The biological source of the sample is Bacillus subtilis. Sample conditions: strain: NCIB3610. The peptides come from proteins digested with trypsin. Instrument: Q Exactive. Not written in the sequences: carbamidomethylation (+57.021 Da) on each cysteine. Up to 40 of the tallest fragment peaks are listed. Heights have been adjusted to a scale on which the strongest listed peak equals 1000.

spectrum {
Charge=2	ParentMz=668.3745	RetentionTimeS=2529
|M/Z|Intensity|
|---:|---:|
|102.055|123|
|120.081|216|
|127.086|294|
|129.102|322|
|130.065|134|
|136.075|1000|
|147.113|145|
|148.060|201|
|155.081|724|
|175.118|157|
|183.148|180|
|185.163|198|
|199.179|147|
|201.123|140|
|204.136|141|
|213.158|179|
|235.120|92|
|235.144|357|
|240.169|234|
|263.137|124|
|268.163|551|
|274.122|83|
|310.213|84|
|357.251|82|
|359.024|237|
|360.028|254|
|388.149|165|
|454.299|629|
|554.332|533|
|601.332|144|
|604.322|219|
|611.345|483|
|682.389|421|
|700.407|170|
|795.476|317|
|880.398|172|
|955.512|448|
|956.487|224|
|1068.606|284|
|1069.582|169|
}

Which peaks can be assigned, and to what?
  147.113 y1
  204.136 y2
  554.332 y6
  611.345 y7
  682.389 y8
  795.476 y9
  955.512 y10
  1068.606 y11
  155.081 b2
  268.163 b3
  129.102 y1-H2O
  127.086 a2
  240.169 a3
  274.122 LC internal

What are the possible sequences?
1) GPILCLAGPPGVGK	near certain, 99%